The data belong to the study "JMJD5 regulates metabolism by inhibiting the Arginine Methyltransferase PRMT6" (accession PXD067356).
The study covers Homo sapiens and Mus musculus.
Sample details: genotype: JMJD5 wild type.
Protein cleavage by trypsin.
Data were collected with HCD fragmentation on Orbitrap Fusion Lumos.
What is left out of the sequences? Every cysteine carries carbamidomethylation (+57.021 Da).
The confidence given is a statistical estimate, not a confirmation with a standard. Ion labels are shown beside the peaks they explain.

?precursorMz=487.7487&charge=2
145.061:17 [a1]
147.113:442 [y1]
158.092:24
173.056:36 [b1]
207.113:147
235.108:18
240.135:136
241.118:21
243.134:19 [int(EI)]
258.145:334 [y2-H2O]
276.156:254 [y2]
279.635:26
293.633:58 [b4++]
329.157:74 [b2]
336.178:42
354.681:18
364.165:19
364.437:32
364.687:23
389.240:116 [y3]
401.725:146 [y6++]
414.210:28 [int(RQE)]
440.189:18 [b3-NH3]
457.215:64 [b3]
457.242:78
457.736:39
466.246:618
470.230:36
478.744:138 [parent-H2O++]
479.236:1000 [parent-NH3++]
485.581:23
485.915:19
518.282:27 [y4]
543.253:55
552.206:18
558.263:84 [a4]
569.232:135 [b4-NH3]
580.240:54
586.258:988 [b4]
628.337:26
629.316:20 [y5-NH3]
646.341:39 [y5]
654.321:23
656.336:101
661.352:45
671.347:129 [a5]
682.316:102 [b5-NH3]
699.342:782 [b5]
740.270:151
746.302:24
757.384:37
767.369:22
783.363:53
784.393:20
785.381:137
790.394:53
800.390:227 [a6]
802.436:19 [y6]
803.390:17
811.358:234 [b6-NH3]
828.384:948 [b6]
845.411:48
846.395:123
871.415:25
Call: (+43.01)-ERQEIEK, probability 0.80
Measured neutral mass: 973.483 Da